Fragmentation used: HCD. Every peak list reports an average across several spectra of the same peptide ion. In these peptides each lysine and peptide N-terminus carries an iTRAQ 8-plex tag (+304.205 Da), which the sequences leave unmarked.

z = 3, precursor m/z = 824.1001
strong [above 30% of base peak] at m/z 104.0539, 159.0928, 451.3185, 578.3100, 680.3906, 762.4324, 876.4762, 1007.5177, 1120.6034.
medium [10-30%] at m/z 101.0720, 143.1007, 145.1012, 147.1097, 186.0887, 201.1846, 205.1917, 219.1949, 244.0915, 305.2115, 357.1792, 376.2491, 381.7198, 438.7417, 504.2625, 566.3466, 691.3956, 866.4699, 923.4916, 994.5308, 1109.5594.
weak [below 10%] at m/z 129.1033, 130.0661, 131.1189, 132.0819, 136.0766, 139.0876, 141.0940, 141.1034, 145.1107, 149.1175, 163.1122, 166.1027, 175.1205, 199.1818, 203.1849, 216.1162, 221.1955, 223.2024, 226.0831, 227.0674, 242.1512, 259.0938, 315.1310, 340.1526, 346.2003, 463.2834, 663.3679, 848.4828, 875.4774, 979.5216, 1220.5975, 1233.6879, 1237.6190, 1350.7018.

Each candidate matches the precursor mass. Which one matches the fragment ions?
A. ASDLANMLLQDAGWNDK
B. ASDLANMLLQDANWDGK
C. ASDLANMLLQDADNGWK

A fits best. b and y ions matched: 18 for A, 15 for B and 15 for C.

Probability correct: 99%
Matched peaks:
m/z 101.0720: Q immonium
m/z 104.0539: M immonium
m/z 159.0928: W immonium
m/z 186.0887: internal-AN
m/z 242.1512: internal-LQ
m/z 244.0915: internal-QD
m/z 305.2115: intact tag
m/z 315.1310: internal-QDA
m/z 357.1792: internal-LQD
m/z 376.2491: b1
m/z 451.3185: y1
m/z 463.2834: b2
m/z 566.3466: y2
m/z 578.3100: b3
m/z 663.3679: y3-NH3
m/z 680.3906: y3
m/z 691.3956: b4
m/z 762.4324: b5
m/z 848.4828: a6
m/z 866.4699: y4
m/z 876.4762: b6
m/z 923.4916: y5
m/z 979.5216: a7
m/z 994.5308: y6
m/z 1007.5177: b7
m/z 1109.5594: y7
m/z 1120.6034: b8
m/z 1220.5975: y8-NH3
m/z 1233.6879: b9
m/z 1237.6190: y8
m/z 1350.7018: y9